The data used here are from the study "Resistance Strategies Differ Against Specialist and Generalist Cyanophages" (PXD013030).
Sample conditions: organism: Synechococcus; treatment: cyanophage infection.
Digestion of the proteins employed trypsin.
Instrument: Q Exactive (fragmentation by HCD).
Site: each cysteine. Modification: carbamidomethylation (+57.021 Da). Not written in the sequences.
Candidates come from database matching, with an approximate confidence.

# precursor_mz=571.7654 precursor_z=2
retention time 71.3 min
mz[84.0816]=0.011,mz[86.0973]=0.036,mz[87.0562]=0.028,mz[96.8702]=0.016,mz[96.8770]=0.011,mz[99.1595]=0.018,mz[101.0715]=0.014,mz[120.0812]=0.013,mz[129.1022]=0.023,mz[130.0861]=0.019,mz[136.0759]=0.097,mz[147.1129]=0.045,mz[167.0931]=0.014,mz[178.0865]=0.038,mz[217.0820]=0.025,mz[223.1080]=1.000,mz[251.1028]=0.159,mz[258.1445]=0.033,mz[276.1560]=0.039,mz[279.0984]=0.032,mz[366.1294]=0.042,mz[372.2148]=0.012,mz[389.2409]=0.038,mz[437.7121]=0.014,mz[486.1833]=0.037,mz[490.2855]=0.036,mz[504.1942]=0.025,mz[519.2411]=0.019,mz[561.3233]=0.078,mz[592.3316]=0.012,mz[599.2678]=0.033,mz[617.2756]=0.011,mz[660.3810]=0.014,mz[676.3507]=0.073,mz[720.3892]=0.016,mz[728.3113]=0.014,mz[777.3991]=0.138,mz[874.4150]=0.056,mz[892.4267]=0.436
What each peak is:
147.1129 y1 +K
276.1560 y2 +E
389.2409 y3 +I
490.2855 y4 +T
561.3233 y5 +A
676.3507 y6 +D
777.3991 y7 +T
892.4267 y8 +D
251.1028 b2 +SY
366.1294 b3 +D
129.1022 y1-H2O
130.0861 y1-NH3
258.1445 y2-H2O
372.2148 y3-NH3
874.4150 y8-H2O
437.7121 y8-H2O 2+
519.2411 y9-H2O 2+
223.1080 a2
217.0820 internal-DT
279.0984 internal-YD
84.0816 K-NH3 immonium
86.0973 L/I immonium
136.0759 Y immonium
Peptide matches:
1. SYDTDATIEK (prob. 0.99)
Modifications: none
Molecular formula: C48H75N11O21
Mass error: +2.1 ppm
Matched intensity: 89%
Bonds covered: 8 of 9
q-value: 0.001
Observed mass: 1141.516 Da
Specificity: one end was not made by the enzyme